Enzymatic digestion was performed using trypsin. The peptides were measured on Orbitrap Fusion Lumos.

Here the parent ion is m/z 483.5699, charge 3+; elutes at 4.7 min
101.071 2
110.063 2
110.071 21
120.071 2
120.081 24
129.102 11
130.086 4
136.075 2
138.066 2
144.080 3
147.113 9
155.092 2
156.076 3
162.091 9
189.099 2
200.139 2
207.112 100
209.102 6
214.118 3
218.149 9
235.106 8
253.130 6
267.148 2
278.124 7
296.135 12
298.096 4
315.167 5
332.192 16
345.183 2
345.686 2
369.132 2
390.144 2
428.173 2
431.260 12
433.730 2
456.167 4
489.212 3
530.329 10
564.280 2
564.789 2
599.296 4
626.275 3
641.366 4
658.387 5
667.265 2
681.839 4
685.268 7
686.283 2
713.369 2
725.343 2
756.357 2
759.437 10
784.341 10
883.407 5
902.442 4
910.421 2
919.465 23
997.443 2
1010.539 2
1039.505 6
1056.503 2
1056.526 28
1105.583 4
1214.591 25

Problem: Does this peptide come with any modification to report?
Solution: Yes, namely carbamidomethylation on C6.

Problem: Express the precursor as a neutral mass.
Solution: 1447.688 Da, from (m/z − 1.00728) × 3.

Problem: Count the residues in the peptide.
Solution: Length: 13 residues.

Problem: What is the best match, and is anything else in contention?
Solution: SFSAHC(cam)TQVVNAK (firm, 99%)

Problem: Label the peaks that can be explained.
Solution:
147.113 y1
218.149 y2
332.192 y3
431.260 y4
530.329 y5
658.387 y6
759.437 y7
919.465 y8
1056.526 y9
564.280 y10²⁺
1214.591 y11
235.106 b2
129.102 y1-H2O
130.086 y1-NH3
200.139 y2-H2O
315.167 y3-NH3
641.366 y6-NH3
902.442 y8-NH3
1039.505 y9-NH3
207.112 a2
209.102 AH internal
214.118 VN internal
278.124 SAH-H2O internal
296.135 SAH internal
298.096 HC(cam) internal
369.132 AHC(cam) internal
390.144 C(cam)TQ internal
456.167 SAHC(cam) internal
489.212 C(cam)TQV internal
101.071 immonium Q
110.071 immonium H
120.081 immonium F

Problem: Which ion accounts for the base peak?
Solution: m/z 207.112 represents a2, namely the first 2 residues (SF), charge 1+, minus CO.

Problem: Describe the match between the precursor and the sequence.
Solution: Compared with the calculated m/z (483.5699), the error amounts to +0.1 ppm.

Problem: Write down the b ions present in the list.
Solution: b2.